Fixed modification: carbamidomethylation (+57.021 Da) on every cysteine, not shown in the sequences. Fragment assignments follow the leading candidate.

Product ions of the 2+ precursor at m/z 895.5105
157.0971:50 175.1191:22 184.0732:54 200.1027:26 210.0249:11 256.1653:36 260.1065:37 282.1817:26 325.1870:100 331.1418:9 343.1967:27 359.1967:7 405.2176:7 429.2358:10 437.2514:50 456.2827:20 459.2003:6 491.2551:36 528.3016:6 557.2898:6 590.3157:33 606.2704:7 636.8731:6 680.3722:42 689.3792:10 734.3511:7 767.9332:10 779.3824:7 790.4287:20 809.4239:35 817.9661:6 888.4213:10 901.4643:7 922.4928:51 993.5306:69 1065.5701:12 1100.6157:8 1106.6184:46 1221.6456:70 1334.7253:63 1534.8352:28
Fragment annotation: 175.12 (y1 +R), 437.25 (y3 +YV), 680.37 (y5 +KD), 809.42 (y6 +E), 922.49 (y7 +L), 993.53 (y8 +A), 1106.62 (y9 +L), 1221.65 (y10 +D), 1334.73 (y11 +L), 1534.84 (y13 +SL), 767.93 (y13++), 157.10 (b1 +[+43.0058]-L), 256.17 (b2 +V), 343.20 (b3 +S), 456.28 (b4 +L), 325.19 (b3-H2O), 429.24 (int SLLD)
Peptide matches:
1. [+43.0058]-LVSLLDLALEKDYVR - 0.85
2. other - 0.15
Modifications: carbamylation on the N-terminus | Molecular formula: C81H136N20O25 | Intensity explained: 67% | Backbone bonds with an ion: 12 of 14 | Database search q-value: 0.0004 | Protein match: Alpha-amylase (LOC100136478, A0ABM3EGJ1) | Protein's organism: Salmo salar | Neutral mass: 1789.006 Da | Order not fixed by the main ion series: K11-D12, Y13-V14

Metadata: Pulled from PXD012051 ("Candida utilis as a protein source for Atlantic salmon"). Material from Salmo salar was analysed. Plasma diluted to 40 µg protein, in-solution trypsin digestion, ZipTip C18 cleanup; nanoLC on 50 cm Acclaim PepMap C18 coupled to Q Exactive, DDA top-10 HCD, label-free MS1 quantification with MaxQuant. Sample details: material: blood plasma. Digestion protease: trypsin. Instrument | Q Exactive.